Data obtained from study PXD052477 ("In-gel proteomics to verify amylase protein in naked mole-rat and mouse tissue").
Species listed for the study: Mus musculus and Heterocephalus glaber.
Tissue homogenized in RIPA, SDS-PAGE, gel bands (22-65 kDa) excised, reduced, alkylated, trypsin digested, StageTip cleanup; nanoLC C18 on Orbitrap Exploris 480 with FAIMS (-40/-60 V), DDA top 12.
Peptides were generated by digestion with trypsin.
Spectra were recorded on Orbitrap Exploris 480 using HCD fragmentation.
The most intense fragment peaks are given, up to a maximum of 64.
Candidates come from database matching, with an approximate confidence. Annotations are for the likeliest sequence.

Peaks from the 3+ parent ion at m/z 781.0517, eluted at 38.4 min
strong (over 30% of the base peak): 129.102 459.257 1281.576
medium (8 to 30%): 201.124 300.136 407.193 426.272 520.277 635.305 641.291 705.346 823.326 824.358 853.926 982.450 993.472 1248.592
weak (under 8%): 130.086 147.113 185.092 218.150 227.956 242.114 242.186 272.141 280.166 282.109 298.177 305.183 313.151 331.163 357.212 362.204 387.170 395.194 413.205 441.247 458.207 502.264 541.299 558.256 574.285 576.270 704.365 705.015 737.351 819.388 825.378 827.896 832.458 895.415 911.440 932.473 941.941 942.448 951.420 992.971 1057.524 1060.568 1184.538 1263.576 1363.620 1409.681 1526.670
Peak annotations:
m/z 147.113: y1 +K
m/z 218.150: y2 +A
m/z 305.183: y3 +S
m/z 362.204: y4 +G
m/z 459.257: y5 +P
m/z 574.285: y6 +D
m/z 737.351: y7 +Y
m/z 895.415: y9 +AS
m/z 982.450: y10 +S
m/z 1281.576: y12 +PW(+15.99)
m/z 641.291: y12(2+)
m/z 1409.681: y13 +K
m/z 705.346: y13(2+)
m/z 853.926: y16(2+) +PSL
m/z 911.440: y17(2+) +D
m/z 992.971: y18(2+) +Y
m/z 705.015: y19(3+) +K
m/z 357.212: b3 +DIK
m/z 520.277: b4 +Y
m/z 635.305: b5 +D
m/z 819.388: b7 +PS
m/z 932.473: b8 +L
m/z 1060.568: b9 +K
m/z 941.941: b16(2+)
m/z 129.102: y1-H2O
m/z 130.086: y1-NH3
m/z 441.247: y5-H2O
m/z 1263.576: y12-H2O
m/z 502.264: b4-H2O
m/z 201.124: a2
m/z 185.092: int PS
m/z 242.114: int PGS
m/z 242.186: int IK
m/z 272.141: int PW(+15.99)-CO
m/z 280.166: int PSL-H2O
m/z 298.177: int PSL
m/z 300.136: int PW(+15.99)
m/z 313.151: int PGSA
m/z 387.170: int PW(+15.99)S
m/z 407.193: int KYD
m/z 413.205: int DPSL
m/z 426.272: int PSLK
m/z 458.207: int PW(+15.99)SA
m/z 942.448: b16(2+) iso1
m/z 993.472: y18(2+) iso1
Proposed peptides:
* DIKYDPSLKPW(+15.99)SASYDPGSAK, 0.75
Precursor neutral mass: 2340.133 Da